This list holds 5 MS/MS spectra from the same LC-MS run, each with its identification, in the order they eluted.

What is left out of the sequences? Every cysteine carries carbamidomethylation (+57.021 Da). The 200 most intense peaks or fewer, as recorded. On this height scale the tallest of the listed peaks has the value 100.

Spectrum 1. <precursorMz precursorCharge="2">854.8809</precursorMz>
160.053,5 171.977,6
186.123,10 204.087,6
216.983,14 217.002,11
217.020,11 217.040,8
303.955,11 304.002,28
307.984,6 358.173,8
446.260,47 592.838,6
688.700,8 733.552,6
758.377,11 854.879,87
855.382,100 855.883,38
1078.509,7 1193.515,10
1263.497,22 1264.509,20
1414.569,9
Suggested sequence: GKGDSADTDDVSDPTTK [90%]
Order taken from the database: G1-K2, G3-D4, S5-A6, D7-D13, P14-K17
Fragment annotation: p^2+i = 855.38, p^2 = 854.88, y4 = 446.26, p^2+2i = 855.88, b13 = 1263.50, b13+i = 1264.51, y11 = 1193.52, b2 = 186.12, b4 = 358.17

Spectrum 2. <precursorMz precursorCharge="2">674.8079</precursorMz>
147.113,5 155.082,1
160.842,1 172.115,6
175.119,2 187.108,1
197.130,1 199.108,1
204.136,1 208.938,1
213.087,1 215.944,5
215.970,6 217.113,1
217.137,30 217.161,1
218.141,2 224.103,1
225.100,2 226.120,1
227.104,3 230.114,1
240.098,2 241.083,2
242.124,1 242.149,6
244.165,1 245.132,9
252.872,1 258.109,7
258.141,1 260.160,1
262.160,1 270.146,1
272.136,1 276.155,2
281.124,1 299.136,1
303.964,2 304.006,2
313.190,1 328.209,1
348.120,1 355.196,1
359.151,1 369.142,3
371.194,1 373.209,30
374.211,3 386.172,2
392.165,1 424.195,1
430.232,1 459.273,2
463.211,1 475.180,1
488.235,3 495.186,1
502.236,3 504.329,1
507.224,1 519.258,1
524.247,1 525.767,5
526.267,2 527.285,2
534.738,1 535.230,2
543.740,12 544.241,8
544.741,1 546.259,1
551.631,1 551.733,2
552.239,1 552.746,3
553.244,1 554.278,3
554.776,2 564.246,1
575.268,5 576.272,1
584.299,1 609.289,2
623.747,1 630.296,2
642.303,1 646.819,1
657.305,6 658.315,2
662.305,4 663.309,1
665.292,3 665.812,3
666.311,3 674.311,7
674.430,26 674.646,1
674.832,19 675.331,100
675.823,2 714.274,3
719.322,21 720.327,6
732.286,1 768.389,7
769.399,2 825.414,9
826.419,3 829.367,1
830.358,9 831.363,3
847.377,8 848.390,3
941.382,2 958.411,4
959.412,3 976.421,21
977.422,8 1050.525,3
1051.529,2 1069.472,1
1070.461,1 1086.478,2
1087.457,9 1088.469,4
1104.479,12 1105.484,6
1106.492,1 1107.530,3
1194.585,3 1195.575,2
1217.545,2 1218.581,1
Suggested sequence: MLQEQGSSDPEK [99%]
Order taken from the database: Q3-E4
Fragment annotation: a2 = 217.14, y3 = 373.21, y7 = 719.32, b9 = 976.42, y10-H2O^2 = 543.74, y10 = 1104.48, y8-NH3 = 830.36, y10-NH3 = 1087.46, b2 = 245.13, y8 = 847.38, b9+i = 977.42, y10-H2O^2+i = 544.24, internal-QE = 258.11, y7+i = 720.33, internal-LQ = 242.15, y10+i = 1105.48, y5 = 575.27, y1 = 147.11, b9-H2O = 958.41, y6 = 662.31, y10-NH3+i = 1088.47, y8-NH3+i = 831.36, p-H2O^2 = 665.81, b4 = 502.24, y4 = 488.24, y3+i = 374.21, y10^2 = 552.75, internal-PE = 227.10, p-H2O^2+i = 666.31, b9-H2O+i = 959.41, internal-QE-H2O = 240.10, a2+i = 218.14, y2 = 276.16, b5 = 630.30, y10-H2O = 1086.48, y11^2 = 609.29, y2-H2O = 258.14, y8-H2O = 829.37, y6+i = 663.31, internal-QE-CO = 230.11, y10+2i = 1106.49, internal-DP = 213.09, internal-PE-CO = 199.11, y10-H2O^2+2i = 544.74, y10^2+i = 553.24, y3-H2O = 355.20, y5+i = 576.27, y8^2 = 424.20, internal-LQE = 371.19

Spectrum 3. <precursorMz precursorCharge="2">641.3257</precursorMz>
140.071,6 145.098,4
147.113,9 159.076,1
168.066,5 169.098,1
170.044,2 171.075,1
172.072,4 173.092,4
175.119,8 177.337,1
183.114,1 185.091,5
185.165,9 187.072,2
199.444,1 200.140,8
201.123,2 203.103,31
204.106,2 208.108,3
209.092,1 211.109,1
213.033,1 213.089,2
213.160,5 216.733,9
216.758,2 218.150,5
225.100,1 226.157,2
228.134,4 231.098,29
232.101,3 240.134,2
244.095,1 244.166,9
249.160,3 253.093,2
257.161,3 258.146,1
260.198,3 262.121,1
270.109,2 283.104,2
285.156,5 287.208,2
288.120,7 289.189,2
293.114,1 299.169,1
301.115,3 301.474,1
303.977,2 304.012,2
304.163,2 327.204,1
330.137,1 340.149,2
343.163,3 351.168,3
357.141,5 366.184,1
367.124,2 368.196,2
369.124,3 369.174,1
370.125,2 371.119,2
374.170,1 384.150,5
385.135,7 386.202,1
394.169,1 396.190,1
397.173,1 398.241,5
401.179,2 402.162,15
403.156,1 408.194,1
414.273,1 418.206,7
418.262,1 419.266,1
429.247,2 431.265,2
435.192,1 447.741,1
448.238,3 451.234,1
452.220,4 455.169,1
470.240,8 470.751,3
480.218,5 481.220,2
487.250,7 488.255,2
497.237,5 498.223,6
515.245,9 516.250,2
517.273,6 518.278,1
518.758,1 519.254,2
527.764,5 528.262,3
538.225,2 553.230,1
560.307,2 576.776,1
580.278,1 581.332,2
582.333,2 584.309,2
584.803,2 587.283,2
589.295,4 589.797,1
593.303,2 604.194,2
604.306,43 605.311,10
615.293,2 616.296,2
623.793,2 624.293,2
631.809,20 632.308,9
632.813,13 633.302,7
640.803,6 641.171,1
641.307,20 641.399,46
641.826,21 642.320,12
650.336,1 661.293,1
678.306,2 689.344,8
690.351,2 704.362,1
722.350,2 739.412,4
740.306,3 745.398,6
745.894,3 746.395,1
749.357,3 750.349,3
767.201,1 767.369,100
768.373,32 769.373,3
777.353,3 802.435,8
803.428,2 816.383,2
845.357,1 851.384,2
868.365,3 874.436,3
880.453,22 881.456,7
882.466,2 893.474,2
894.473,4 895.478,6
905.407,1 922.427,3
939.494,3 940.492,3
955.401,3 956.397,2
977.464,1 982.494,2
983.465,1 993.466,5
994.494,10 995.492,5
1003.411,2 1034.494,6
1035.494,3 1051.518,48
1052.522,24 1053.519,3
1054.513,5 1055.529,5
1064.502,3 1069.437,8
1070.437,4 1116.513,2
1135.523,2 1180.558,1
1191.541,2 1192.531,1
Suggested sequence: NLDHIEEAAAAK [99%]
Order taken from the database: none
Fragment annotation: y1 = 147.11, a2 = 200.14, y9^2 = 470.24, y8 = 802.44, y7 = 689.34, b4 = 480.22, b9^2 = 497.24, y10^2 = 527.76, y2 = 218.15, y10 = 1054.51, b9 = 993.47, b2 = 228.13, y9 = 939.49, y9+i = 940.49, b10 = 1064.50, b8 = 922.43, y10^2+i = 528.26, b3 = 343.16, b6 = 722.35, b5 = 593.30, y3 = 289.19, y10-NH3^2 = 519.25, y5 = 431.27, y11^2 = 584.31, b4+i = 481.22, b11 = 1135.52, y6 = 560.31, y2-NH3 = 201.12, y7+i = 690.35, b7 = 851.38, b8-NH3 = 905.41, y10-H2O^2 = 518.76, b2-NH3 = 211.11
Probable second peptide in the scan: TEGNIYSVNER, 2+, precursor 641.31. Ions: y1 = 175.12, b2 = 231.10, b3 = 288.12, y2 = 304.16, b4 = 402.16, y3 = 418.21, b5 = 515.25, y4 = 517.27, y5 = 604.31, b6 = 678.31, y6 = 767.37, y7 = 880.45, y8 = 994.49, y9 = 1051.52, y10 = 1180.56

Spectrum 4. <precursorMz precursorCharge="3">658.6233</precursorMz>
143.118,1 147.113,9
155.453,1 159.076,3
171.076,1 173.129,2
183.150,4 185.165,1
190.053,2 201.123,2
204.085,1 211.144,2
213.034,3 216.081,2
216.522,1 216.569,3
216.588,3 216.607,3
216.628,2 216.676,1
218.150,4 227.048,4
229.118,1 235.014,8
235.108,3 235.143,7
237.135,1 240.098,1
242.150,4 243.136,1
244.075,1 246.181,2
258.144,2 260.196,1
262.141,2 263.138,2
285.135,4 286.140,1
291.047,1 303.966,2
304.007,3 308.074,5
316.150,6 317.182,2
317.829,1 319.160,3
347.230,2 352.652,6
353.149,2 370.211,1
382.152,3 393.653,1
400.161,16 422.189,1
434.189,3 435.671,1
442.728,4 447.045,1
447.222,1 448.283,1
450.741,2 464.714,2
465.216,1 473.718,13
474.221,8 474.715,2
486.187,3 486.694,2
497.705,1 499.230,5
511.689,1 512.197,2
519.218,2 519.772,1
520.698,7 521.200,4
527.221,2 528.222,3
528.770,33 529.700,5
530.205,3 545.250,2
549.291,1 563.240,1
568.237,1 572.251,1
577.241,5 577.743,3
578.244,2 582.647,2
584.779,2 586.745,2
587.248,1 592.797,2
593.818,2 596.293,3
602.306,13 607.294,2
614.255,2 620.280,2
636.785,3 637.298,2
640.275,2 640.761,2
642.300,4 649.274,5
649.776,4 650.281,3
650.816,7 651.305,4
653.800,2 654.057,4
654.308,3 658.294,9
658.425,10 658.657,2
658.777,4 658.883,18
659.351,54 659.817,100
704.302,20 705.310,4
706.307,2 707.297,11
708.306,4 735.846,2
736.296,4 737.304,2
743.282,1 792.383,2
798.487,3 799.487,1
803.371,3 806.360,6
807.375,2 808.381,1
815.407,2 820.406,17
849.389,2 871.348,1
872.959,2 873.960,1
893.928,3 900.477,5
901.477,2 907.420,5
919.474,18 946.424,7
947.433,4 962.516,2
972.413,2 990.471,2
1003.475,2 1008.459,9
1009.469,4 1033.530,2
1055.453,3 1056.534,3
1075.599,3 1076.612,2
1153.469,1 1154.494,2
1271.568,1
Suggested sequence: [Acetyl]-M[Oxidation]DYHHQTSLVPCGQDK [90%]
Order taken from the database: D2-T7, P11-C12, G13-Q14
Fragment annotation: y6 = 704.30, y1 = 147.11, b8-H2O^2 = 520.70, y6^2 = 352.65, b8^2 = 529.70, b9-H2O^2 = 577.24, y6+i = 705.31, b8-H2O^2+i = 521.20, y7 = 803.37, b8^2+i = 530.21, b9-H2O^2+i = 577.74, b7^2 = 486.19, b7^2+i = 486.69, b9-H2O^2+2i = 578.24, y6+2i = 706.31, b1 = 190.05, y2 = 262.14, b9-H2O = 1153.47, y4 = 447.22
Probable second peptide in the scan: CM[Oxidation]TTVSWDGDK, 2+, precursor 658.27. Ions: b2 = 308.07, y3 = 319.16, y4 = 434.19, y6 = 707.30, y8 = 907.42, y9 = 1008.46

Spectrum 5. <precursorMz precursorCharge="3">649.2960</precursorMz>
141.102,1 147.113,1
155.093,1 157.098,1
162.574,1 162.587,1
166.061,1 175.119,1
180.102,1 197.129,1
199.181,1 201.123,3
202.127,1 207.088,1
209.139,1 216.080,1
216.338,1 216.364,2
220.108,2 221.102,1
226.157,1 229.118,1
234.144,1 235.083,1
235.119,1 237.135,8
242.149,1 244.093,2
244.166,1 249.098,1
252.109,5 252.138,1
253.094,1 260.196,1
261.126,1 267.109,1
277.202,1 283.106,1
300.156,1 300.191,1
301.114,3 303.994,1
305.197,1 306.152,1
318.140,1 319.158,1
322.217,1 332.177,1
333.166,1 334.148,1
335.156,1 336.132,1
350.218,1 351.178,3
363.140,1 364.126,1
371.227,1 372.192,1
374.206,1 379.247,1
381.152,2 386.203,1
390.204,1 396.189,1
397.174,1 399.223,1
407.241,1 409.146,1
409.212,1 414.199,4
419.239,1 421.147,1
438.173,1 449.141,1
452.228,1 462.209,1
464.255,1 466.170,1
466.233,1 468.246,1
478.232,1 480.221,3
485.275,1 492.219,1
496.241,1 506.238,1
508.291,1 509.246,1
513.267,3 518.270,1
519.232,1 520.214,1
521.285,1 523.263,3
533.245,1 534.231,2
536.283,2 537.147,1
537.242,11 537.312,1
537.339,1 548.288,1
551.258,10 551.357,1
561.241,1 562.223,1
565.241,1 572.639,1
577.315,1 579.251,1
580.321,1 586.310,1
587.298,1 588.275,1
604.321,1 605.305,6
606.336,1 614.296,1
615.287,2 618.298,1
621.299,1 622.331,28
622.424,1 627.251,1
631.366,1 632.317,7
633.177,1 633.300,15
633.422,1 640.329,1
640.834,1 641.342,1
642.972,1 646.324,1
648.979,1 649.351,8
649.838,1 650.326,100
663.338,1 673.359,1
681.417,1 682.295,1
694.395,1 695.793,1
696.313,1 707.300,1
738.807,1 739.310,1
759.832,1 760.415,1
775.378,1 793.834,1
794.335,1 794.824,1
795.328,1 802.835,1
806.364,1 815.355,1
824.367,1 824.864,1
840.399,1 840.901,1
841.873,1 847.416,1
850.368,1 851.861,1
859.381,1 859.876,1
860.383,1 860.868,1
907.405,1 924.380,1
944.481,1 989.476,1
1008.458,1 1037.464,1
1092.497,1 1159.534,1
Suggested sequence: DILQSCHTSEECELPK [90%]
Order taken from the database: D1-I2, S5-C6, T8-E10, C12-L14
Fragment annotation: a2 = 201.12, y10^2 = 615.29, b2 = 229.12, y2 = 244.17, y14^2 = 859.38, y14^2+i = 859.88, y13-NH3^2 = 794.34, y12^2 = 738.81, y1 = 147.11, y12^2+i = 739.31, y13-H2O^2 = 793.83, y14^2+2i = 860.38, y13^2 = 802.84, y15-NH3^2 = 907.41, y9 = 1092.50, y6 = 775.38, a2+i = 202.13, b14^2 = 851.86, y14-H2O^2 = 850.37, y5 = 646.32, y2-H2O = 226.16

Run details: The sample was sourced from Bos taurus. Testis tissue homogenized, digested with PreOmics iST kit; label-free DDA on Q Exactive HF-X with M-Class UPLC, C18 column, 85 min gradient. The sample: material: testes parenchyma. Peptides were generated by digestion with trypsin. The fragments were produced by HCD.